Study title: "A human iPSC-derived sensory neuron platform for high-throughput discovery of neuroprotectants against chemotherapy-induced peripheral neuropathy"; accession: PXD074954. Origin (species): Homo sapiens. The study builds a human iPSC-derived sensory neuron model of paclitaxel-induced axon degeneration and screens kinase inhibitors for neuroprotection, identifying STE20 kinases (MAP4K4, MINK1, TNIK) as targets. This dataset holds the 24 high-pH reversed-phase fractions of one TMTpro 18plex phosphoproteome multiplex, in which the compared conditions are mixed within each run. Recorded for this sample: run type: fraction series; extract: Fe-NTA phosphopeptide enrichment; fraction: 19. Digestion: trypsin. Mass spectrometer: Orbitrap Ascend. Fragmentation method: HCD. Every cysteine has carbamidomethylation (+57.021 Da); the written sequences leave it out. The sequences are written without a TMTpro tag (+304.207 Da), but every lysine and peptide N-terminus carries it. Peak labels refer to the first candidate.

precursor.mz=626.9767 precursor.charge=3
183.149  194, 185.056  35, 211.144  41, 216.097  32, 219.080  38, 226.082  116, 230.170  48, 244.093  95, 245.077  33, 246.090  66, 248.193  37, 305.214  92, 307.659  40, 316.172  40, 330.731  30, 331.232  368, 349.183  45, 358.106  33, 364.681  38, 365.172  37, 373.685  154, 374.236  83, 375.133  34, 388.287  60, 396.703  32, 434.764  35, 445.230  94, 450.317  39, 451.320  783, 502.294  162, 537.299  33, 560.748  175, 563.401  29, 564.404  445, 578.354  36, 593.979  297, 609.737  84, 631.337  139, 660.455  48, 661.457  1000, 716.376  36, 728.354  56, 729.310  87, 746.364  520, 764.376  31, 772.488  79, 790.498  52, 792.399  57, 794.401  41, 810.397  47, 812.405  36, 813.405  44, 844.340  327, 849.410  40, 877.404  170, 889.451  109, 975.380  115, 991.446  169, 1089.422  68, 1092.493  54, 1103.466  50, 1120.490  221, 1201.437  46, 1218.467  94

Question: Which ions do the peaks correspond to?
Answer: 183.149 PL-CO internal; 211.144 PL internal; 216.097 NE-CO internal; 226.082 NE-H2O internal; 244.093 NE internal; 245.077 ED internal; 246.090 MN internal; 305.214 intact tag; 331.232 y3^2+; 375.133 MNE internal; 451.320 y1; 502.294 b2-H3PO4; 564.404 y2; 631.337 b3-H3PO4; 661.457 y3; 729.310 b3; 746.364 b4-H3PO4; 772.488 y4-H2O; 790.498 y4; 844.340 b4; 877.404 b5-H3PO4; 975.380 b5; 991.446 b6-H3PO4; 1089.422 b6; 1120.490 b7-H3PO4; 1201.437 b7-NH3; 1218.467 b7

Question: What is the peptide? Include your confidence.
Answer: S[+79.9663]QEDMNEPLK
Posterior probability: 0.99

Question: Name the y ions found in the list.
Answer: y1, y2, y3 and y4.

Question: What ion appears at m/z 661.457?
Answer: The identity of the m/z 661.457 peak is y3: the last 3 residues (PLK), charge 1+.

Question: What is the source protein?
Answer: CLIP-associating protein 2 (CLASP2, O75122), residues 955 to 964.

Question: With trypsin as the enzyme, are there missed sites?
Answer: No missed sites.